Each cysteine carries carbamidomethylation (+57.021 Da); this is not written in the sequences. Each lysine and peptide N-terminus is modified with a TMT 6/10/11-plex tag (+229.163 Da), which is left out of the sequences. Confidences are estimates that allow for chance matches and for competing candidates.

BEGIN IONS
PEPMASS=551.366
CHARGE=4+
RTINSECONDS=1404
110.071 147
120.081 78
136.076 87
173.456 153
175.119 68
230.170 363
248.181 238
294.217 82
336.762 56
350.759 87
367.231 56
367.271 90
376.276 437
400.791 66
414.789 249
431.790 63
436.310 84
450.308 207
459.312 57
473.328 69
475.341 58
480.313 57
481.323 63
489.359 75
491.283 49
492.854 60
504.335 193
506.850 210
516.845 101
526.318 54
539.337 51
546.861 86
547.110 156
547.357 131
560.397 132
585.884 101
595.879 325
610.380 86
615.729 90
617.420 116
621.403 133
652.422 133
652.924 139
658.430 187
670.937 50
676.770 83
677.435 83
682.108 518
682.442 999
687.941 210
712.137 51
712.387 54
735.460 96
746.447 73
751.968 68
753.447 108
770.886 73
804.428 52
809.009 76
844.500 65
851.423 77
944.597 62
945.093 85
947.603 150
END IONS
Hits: {"KLQALSAAVEKK": "99%"}
Mods: only the fixed ones | Formula: C89[13C]16H184N20[15N]4O25 | Intensity explained: 42% | Bonds covered: 10 of 11 | Residues whose order the peaks leave open: S6-A7
Ion assignments: 376.276 (y1) | 367.271 (y2^2+) | 431.790 (y3^2+) | 481.323 (y4^2+) | 516.845 (y5^2+) | 595.879 (y7^2+) | 652.422 (y8^2+) | 687.941 (y9^2+) | 751.968 (y10^2+) | 539.337 (y11^3+) | 294.217 (b1^2+) | 350.759 (b2^2+) | 414.789 (b3^2+) | 450.308 (b4^2+) | 506.850 (b5^2+) | 585.884 (b7^2+) | 621.403 (b8^2+) | 670.937 (b9^2+) | 735.460 (b10^2+) | 546.861 (precursor-H2O^4+) | 547.110 (precursor-NH3^4+) | 230.170 (cleaved tag) | 547.357 (precursor-NH3^4+ M+1) | 652.924 (y8^2+ M+1)

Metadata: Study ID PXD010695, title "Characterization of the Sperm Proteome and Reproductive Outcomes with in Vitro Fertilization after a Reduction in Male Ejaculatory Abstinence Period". Species sampled: Homo sapiens. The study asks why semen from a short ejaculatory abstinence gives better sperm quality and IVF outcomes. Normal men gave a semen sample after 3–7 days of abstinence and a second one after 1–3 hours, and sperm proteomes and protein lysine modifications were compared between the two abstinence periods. The sample: material: sperm from semen; clinical group: normal. Enzymatic digestion was performed using trypsin. Data were collected with HCD fragmentation on Orbitrap Fusion.